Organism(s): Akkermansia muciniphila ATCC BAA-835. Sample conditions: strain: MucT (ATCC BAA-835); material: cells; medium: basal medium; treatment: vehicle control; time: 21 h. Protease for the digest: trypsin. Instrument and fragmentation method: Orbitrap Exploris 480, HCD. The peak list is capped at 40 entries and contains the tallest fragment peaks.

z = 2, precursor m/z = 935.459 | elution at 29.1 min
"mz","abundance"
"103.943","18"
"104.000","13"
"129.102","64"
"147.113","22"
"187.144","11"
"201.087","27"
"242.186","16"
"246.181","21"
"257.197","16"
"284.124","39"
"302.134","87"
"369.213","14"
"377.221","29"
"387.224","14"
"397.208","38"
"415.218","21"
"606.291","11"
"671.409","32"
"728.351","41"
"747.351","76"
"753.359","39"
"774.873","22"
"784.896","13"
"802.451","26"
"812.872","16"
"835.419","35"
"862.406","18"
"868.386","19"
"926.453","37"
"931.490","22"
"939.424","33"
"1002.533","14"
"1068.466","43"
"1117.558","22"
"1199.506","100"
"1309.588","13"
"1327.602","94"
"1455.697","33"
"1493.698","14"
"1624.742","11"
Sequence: AETIKKMEADFNDMVK
Confidence: near certain, 99%
Lower-ranked matches: none found
Elemental formula: C80H132N20O27S2 | Intensity explained: 94% | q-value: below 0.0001 | Precursor neutral mass: 1868.903 Da | Residues the ladder does not order: A1-E2, N12-D13
Ions assigned:
y1 147.113
y2 246.181
y3 377.221
y5 606.291
y6 753.359
y7 868.386
y8 939.424
y9 1068.466
y10 1199.506
y11 1327.602
y12 1455.697
y12²⁺ 728.351
y13²⁺ 784.896
y14²⁺ 835.419
b2 201.087
b3 302.134
b4 415.218
b6 671.409
b7 802.451
b8 931.490
b9 1002.533
b10 1117.558
b13 1493.698
b13²⁺ 747.351
b14 1624.742
b14²⁺ 812.872
b15²⁺ 862.406
y1-H2O 129.102
y11-H2O 1309.588
b3-H2O 284.124
b4-H2O 397.208
a4 387.224
precursor-H2O²⁺ 926.453
int. IK 242.186
int. KK 257.197